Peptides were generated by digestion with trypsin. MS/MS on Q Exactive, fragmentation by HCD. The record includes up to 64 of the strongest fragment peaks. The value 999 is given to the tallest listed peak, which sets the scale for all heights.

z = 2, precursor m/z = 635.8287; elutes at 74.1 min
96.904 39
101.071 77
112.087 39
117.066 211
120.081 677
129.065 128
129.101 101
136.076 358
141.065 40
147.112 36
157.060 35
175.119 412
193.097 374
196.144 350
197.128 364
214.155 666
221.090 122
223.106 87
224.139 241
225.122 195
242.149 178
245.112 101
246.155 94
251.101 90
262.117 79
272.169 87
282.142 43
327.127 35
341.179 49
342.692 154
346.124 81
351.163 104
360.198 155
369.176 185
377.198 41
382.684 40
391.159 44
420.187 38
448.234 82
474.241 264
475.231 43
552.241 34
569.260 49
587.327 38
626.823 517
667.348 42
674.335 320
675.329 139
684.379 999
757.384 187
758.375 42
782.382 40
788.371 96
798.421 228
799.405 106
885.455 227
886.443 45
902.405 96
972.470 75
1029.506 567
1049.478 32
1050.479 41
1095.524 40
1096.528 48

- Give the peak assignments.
  175.119,y_1 +R
246.155,y_2 +A
360.198,y_3 +N
474.241,y_4 +N
587.327,y_5 +L
684.379,y_6 +P
342.692,y_6++
798.421,y_7 +N
885.455,y_8 +S
1029.506,y_10 +GS
242.149,b_2 +QL
1096.528,b_11
667.348,y_6-NH3
224.139,b_2-H2O
225.122,b_2-NH3
282.142,b_3-NH3
369.176,b_4-NH3
569.260,b_6-H2O
101.071,a_1
214.155,a_2
626.823,prec-H2O++
112.087,imm R-NH3

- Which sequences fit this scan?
  QLGSSNPLNNAR
Confidence in the match: 99%
Other contenders: nothing close

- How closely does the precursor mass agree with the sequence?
  Referenced to the computed m/z of 635.8286, the error is +0.2 ppm.

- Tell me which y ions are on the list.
  y1, y2, y3, y4, y5, y6, y7, y8 and y10.